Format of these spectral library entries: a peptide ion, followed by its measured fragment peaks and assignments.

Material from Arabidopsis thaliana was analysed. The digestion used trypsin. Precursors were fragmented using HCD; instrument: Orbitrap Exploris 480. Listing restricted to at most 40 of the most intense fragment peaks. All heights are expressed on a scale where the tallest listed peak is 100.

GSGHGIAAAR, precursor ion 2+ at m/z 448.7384
558.337 <100> (y6)
129.102 <73>
362.027 <63>
175.119 <47> (y1)
136.076 <42>
519.289 <36>
348.202 <35> (y7++)
406.205 <34>
361.026 <32>
328.677 <31>
147.113 <30>
344.017 <28>
727.384 <27>
141.102 <23>
412.722 <23>
311.147 <23> (a4)
359.194 <22>
656.348 <22>
363.025 <22>
388.233 <22> (y4)
130.087 <21>
360.029 <20>
343.017 <18>
169.097 <18>
195.089 <16>
439.740 <16> (precursor-H2O++)
149.045 <15>
501.318 <15> (y5)
167.094 <14>
150.066 <11>
151.042 <11>
345.015 <10>
376.713 <10> (y8++)
339.140 <10> (b4)
158.093 <10> (y1-NH3)
186.123 <9>
364.198 <8>
244.165 <8>
420.230 <8> (y9++)
503.322 <8>
Confidence in the match: secure, 99%

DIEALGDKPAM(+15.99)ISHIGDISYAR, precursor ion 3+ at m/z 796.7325
129.102 <100>
201.123 <87> (a2)
175.119 <54> (y1)
781.385 <52> (y7)
180.102 <46>
120.081 <44>
136.075 <42> (imm(Y))
358.161 <41> (b3)
229.117 <37> (b2)
575.265 <34>
147.113 <29>
429.201 <29> (b4)
764.371 <28> (y7-NH3)
261.126 <26> (int. M(+15.99)I)
931.452 <25>
894.465 <25> (y8)
924.474 <24>
197.128 <23>
130.086 <23>
923.953 <22> (y17++)
756.861 <21>
130.097 <19>
215.139 <18>
143.117 <18>
827.464 <18>
1031.522 <18> (y9)
773.882 <17> (y14++)
609.333 <17> (y5)
863.411 <17>
1331.615 <16>
1118.559 <16> (y10)
183.149 <16>
837.929 <16> (y15++)
774.397 <16>
930.966 <16>
169.133 <16>
790.396 <16>
227.101 <16>
757.376 <16>
173.128 <15>
Confidence in the match: secure, 99%

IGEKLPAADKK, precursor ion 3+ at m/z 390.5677
129.102 <100> (y1-H2O)
175.119 <45>
149.023 <44>
147.113 <37> (y1)
120.081 <31>
629.361 <29> (y6)
136.076 <26>
355.070 <23>
130.086 <19> (y1-NH3)
259.010 <14>
428.252 <13> (b4)
275.208 <12> (y2)
215.138 <12>
143.118 <11> (a2)
240.134 <10> (int. PAA)
165.023 <10>
187.143 <10>
226.117 <9>
742.441 <9> (y7)
158.092 <8>
356.069 <8>
201.123 <8>
141.102 <8>
532.302 <7> (y5)
410.238 <7> (b4-H2O)
167.034 <7>
528.809 <7> (y10++)
159.076 <7>
373.175 <6>
355.157 <6>
135.055 <6>
173.128 <6>
143.081 <5>
315.178 <5>
171.112 <5> (b2)
155.081 <5>
197.166 <5>
207.112 <5>
580.310 <5>
217.079 <5>
Confidence in the match: secure, 99%